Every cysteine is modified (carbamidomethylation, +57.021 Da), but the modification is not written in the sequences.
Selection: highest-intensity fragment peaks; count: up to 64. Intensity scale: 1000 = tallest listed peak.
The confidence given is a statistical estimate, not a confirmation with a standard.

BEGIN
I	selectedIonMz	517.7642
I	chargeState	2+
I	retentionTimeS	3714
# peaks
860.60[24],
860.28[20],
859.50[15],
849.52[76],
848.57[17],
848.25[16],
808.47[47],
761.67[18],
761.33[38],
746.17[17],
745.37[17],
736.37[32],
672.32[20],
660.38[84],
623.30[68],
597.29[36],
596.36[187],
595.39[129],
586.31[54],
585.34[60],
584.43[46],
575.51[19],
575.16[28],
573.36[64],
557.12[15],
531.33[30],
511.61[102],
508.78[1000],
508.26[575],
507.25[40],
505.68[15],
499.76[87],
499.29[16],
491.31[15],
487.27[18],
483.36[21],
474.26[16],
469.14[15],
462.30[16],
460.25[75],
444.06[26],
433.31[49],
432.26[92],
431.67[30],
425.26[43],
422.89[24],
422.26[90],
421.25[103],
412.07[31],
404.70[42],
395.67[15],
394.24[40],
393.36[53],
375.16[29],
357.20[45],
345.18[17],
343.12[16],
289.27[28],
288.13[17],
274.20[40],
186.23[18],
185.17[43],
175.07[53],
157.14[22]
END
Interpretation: GDTTSIWVR
How sure: secure
PTMs: none | Elemental formula: C45H71N13O15 | Calculated monoisotopic mass: 1033.5193 Da | Precursor error: -5.2 ppm | Explained intensity: 35% | Cleavages seen: 4 of 8 | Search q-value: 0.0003 | Species: Prymnesium parvum
Explained peaks: 175.07 -> y1, 460.25 -> y3, 573.36 -> y4, 660.38 -> y5, 375.16 -> b4, 575.16 -> b6, 860.60 -> b8, 157.14 -> y1-H2O, 357.20 -> b4-H2O, 444.06 -> b5-H2O, 508.78 -> prec-H2O++

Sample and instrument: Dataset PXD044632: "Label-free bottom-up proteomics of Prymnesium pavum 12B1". The sample derives from Prymnesium parvum. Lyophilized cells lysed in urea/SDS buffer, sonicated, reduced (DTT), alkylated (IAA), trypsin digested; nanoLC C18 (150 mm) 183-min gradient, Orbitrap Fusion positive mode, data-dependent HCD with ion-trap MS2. Experimental condition: strain: 12B1; material: lyophilized cell pellet; extract: tryptic peptides (urea/SDS lysate). Protease: trypsin. Fragmentation was carried out by CID, with Orbitrap Fusion as the instrument. Fragment tolerance: 0.5 m/z.